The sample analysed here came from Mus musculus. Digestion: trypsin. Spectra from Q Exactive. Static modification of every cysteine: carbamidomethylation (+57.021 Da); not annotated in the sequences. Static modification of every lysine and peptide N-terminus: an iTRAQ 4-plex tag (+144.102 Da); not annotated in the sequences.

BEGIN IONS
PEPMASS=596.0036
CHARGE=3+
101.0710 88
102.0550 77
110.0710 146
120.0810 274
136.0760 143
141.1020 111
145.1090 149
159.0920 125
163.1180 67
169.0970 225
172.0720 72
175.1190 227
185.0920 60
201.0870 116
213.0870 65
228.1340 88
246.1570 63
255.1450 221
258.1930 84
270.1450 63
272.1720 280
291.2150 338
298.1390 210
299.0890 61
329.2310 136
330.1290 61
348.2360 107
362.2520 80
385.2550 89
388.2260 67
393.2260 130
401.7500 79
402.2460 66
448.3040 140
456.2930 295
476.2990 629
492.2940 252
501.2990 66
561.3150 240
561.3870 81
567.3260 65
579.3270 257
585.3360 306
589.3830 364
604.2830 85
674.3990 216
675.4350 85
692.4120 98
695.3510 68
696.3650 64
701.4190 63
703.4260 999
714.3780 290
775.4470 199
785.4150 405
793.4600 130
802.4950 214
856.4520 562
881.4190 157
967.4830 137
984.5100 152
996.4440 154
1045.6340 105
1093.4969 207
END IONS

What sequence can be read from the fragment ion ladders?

Precursor m/z 596.0036, charge 3+, neutral mass 1784.989 Da.

Start at 19.018 (water plus a proton) and follow the y series from the C-terminus:
y1 175.1190: +156.1012 = R
y2 272.1720: +97.0530 = P
y3 385.2550: +113.0830 = L/I
y4 456.2930: +71.0380 = A
y5 585.3360: +129.0430 = E
y6 714.3780: +129.0420 = E
y7 785.4150: +71.0370 = A
y8 856.4520: +71.0370 = A
y9 984.5100: +128.0580 = Q
Spacing between the final y ion and MH+: 801.49 = a gap (residues unknown)

In the b series, reading runs from the N-terminus and begins at a proton (1.007):
b1 258.1930: +257.1857 = L/I with the terminal +144.10
b2 329.2310: +71.0380 = A
b3 476.2990: +147.0680 = F
b4 589.3830: +113.0840 = L/I
b5 703.4260: +114.0430 = N
b6 802.4950: +99.0690 = V

The spectrum matches LAFLNVQAAEEALPR, whose calculated mass is 1784.991 Da. The mass differences alone cannot distinguish L from I.

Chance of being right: 0.99
Labelled peaks:
m/z 101.0710: imm. Q
m/z 102.0550: imm. E
m/z 120.0810: imm. F
m/z 145.1090: cleaved tag
m/z 175.1190: y1+
m/z 201.0870: int. AE
m/z 228.1340: int. LN
m/z 255.1450: y2-NH3+
m/z 258.1930: b1+
m/z 272.1720: y2+
m/z 329.2310: b2+
m/z 330.1290: int. AEE
m/z 385.2550: y3+
m/z 448.3040: a3+
m/z 456.2930: y4+
m/z 476.2990: b3+
m/z 561.3870: a4+
m/z 567.3260: y5-H2O+
m/z 585.3360: y5+
m/z 589.3830: b4+
m/z 675.4350: a5+
m/z 696.3650: y6-H2O+
m/z 703.4260: b5+
m/z 714.3780: y6+
m/z 785.4150: y7+
m/z 802.4950: b6+
m/z 856.4520: y8+
m/z 967.4830: y9-NH3+
m/z 984.5100: y9+